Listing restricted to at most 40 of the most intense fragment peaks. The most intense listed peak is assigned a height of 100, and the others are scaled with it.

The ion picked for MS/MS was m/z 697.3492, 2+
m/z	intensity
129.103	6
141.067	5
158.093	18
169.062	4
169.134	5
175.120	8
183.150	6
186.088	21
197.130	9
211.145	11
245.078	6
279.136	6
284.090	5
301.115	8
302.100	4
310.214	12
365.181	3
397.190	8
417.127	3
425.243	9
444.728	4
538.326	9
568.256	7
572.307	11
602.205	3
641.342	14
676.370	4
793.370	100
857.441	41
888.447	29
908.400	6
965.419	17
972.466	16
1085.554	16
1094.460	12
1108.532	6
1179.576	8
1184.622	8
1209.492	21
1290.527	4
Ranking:
1. ITAGYPDLDTTAR - favoured
Peaks accounted for: y1-NH3 158.093 | y1 175.120 | b2-H2O 197.130 | y8(2+) 444.728 | y6 676.370 | y8 888.447 | y10 1108.532 | y11 1179.576

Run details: The sample is from Desulfofundulus sp. TPOSR. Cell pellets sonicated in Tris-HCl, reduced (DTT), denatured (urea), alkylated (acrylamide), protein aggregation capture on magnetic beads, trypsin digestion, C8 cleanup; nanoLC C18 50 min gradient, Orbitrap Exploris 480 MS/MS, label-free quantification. Recorded for this sample: strain: TPOSR (DSM 110707); genome: GCF_011393055.1; material: cells; time: mid-exponential phase. Protease used: trypsin. Which instrument and fragmentation? Orbitrap Exploris 480 and HCD.